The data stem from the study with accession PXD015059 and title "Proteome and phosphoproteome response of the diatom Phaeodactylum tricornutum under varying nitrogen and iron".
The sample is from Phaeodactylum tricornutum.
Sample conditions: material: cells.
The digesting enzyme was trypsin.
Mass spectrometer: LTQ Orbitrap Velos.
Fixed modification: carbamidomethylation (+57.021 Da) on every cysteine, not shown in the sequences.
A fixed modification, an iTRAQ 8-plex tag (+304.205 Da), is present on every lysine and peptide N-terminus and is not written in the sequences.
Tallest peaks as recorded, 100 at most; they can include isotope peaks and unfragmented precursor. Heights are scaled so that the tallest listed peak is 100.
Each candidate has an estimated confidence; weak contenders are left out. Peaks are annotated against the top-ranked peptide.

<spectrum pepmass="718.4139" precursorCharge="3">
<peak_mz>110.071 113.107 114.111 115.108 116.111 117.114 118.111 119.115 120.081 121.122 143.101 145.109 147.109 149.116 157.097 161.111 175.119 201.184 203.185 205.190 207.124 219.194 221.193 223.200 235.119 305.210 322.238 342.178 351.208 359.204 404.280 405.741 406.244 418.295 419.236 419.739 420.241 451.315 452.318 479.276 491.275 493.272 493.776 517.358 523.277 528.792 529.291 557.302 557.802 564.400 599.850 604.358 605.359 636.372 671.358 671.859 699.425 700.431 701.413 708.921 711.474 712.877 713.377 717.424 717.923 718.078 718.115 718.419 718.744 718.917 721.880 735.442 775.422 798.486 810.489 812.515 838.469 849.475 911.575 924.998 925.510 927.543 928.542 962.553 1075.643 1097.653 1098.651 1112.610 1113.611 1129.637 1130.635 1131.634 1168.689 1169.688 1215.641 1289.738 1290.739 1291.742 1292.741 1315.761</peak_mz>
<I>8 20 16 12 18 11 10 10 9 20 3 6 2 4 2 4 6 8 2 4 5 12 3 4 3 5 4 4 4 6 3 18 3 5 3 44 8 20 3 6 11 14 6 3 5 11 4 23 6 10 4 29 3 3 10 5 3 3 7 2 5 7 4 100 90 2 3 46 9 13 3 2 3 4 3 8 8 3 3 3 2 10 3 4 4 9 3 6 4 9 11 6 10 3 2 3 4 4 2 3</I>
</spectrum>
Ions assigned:
451.315,y1
564.400,y2
711.474,y3
812.515,y4
927.543,y5
1097.653,y7
1168.689,y8
1315.761,y9
491.275,b2
604.358,b3
701.413,b4
838.469,b5
419.739,b5^2+
493.272,b6^2+
528.792,b7^2+
557.302,b8^2+
671.358,b10^2+
721.880,b11^2+
712.877,b11-H2O^2+
207.124,internal-PH-CO
235.119,internal-PH
110.071,imm(H)
305.210,tag ion
113.107,tag reporter
114.111,tag reporter
115.108,tag reporter
116.111,tag reporter
117.114,tag reporter
118.111,tag reporter
119.115,tag reporter
121.122,tag reporter
420.241,b5^2+ isotope
452.318,y1 isotope
493.776,b6^2+ isotope
529.291,b7^2+ isotope
557.802,b8^2+ isotope
605.359,b3 isotope
671.859,b10^2+ isotope
713.377,b11-H2O^2+ isotope
928.542,y5 isotope
1098.651,y7 isotope
1169.688,y8 isotope
Top candidate: GELPHFAGIN(deam)TFLK
Certainty: 0.99
Alternative assignments: none
Calculated mass: 2152.2142 Da; Share of listed intensity explained: 47%; Taxon: Phaeodactylum tricornutum